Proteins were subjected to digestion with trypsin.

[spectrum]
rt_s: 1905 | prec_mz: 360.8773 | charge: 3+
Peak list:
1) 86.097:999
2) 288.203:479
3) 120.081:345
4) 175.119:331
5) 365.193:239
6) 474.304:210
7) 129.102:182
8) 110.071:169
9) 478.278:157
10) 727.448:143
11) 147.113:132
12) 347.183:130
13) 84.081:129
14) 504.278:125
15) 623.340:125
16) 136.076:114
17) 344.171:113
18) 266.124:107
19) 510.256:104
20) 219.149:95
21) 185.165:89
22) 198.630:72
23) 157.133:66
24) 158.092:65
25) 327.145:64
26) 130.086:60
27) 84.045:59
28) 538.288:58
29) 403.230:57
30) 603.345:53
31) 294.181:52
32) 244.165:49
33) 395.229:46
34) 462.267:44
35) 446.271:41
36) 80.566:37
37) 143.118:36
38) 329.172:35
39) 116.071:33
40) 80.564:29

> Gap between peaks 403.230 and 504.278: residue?
It works out to 101.048, which fits threonine (T) (residue mass 101.048).

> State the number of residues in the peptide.
The peptide has 9 residues.

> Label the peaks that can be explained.
84.045 = imm. Q-NH3; 86.097 = imm. L/I; 110.071 = imm. H; 158.092 = y1-NH3; 175.119 = y1; 266.124 = b2; 288.203 = y2; 347.183 = b3-H2O; 365.193 = b3; 403.230 = y3; 478.278 = b4; 504.278 = y4; 603.345 = y5

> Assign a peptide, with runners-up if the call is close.
HQVLVTDIR
How sure: 99%

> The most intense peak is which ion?
Identity of m/z 86.097: imm. L/I - the immonium ion of leucine or isoleucine.

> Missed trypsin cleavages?
There are none.

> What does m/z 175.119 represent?
The peak at m/z 175.119 is assigned to y1, which represents the last residue (R), charge 1+.